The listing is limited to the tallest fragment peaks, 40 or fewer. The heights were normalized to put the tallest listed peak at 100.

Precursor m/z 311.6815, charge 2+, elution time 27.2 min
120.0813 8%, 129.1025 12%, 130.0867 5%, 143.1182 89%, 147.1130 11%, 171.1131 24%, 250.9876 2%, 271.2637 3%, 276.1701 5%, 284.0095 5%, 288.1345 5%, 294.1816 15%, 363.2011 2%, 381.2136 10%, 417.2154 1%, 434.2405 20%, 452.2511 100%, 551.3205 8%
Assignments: y1 = 147.11, y2 = 294.18, y3 = 381.21, y4 = 452.25, y5 = 551.32, b2 = 171.11, y1-H2O = 129.10, y1-NH3 = 130.09, y2-H2O = 276.17, y3-H2O = 363.20, y4-H2O = 434.24, a2 = 143.12, imm F = 120.08
Possible identities:
1. AVASFK - 0.99
Modified residues: none
Formula: C29H47N7O8
Protein match: Survival motor neuron protein (SMN1, Q16637)
Order not shown by the fragments: none

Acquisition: The material is from Homo sapiens. The peptides come from proteins digested with trypsin. The method of fragmentation was HCD.